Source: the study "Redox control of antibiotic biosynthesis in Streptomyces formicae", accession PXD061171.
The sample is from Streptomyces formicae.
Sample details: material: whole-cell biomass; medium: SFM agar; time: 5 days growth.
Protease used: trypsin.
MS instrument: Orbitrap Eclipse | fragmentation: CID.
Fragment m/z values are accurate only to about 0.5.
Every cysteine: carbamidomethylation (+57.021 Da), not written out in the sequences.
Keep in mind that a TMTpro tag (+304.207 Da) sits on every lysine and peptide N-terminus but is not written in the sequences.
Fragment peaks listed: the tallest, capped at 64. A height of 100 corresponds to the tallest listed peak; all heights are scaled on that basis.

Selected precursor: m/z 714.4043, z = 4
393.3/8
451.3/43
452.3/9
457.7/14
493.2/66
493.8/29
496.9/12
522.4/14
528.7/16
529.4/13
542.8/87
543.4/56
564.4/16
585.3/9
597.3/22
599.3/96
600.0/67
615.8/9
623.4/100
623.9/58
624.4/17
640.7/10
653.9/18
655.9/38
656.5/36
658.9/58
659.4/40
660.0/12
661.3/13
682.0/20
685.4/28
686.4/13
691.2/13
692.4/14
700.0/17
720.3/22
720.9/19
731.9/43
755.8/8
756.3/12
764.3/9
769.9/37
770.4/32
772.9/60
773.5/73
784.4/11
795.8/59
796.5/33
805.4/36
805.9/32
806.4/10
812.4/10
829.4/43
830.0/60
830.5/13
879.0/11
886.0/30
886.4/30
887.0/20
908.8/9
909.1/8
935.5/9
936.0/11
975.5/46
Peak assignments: 451.3 [y1] | 452.3 [y1+i] | 493.2 [b6(2+)] | 522.4 [y2] | 542.8 [b7(2+)] | 599.3 [b8(2+)] | 655.9 [b9(2+)] | 658.9 [y10(2+)] | 685.4 [y3] | 686.4 [y3+i] | 720.3 [b10(2+)] | 769.9 [b11(2+)] | 772.9 [y12(2+)] | 784.4 [y4] | 805.4 [b12(2+)] | 829.4 [y13(2+)] | 886.0 [y14(2+)] | 935.5 [y15(2+)]
Peptide: EVHDEAVLLEVAPGVHAVYAK
Reliability: 0.99
Theoretical neutral mass: 2853.5886 Da
Error: -0.2 ppm
Backbone bonds with an ion: 11 of 20
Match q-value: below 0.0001
Protein match: Preprotein translocase subunit YajC (KY5_1301c, A0A291Q3N5)
Precursor neutral mass: 2853.588 Da
Residues the ladder does not order: E1-A6, P13-A17